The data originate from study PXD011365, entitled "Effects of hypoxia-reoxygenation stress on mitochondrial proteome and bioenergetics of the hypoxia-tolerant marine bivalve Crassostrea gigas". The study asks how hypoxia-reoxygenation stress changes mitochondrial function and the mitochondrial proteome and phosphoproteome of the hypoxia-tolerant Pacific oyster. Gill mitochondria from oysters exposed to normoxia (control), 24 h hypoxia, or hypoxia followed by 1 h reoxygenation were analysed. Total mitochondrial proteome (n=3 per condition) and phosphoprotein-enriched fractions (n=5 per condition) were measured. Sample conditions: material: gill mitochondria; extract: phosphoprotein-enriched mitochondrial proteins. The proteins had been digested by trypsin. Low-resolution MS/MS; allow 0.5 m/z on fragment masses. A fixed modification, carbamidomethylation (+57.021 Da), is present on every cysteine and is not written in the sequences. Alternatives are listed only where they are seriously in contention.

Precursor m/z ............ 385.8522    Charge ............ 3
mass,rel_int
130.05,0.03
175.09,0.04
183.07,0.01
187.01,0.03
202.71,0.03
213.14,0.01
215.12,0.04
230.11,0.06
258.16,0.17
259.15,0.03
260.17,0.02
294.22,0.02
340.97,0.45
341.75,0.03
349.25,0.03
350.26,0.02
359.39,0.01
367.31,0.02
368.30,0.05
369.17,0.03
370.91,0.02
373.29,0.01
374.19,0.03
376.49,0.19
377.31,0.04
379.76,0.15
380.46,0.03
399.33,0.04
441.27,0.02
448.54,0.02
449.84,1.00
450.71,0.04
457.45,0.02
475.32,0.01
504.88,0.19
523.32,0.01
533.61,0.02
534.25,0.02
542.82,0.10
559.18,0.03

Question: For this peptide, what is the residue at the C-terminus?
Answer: K (lysine).

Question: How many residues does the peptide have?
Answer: 9 amino acid residues.

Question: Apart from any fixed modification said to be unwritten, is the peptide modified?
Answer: No, there is none to report.

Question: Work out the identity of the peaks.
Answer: a2 = 230.11; b2 = 258.16; b3-H2O = 340.97; b6 2+ = 376.49; p-H2O 3+ = 379.76; y6 2+ = 399.33; y7 2+ = 449.84; y8 2+ = 542.82

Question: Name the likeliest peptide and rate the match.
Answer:
1. AWTYDDTRK, probability 0.99

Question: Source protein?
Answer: Glycosyl hydrolase family 13 catalytic domain-containing protein (A0A8W8I6P1), residues 257 to 265 (shared; other genes: 5).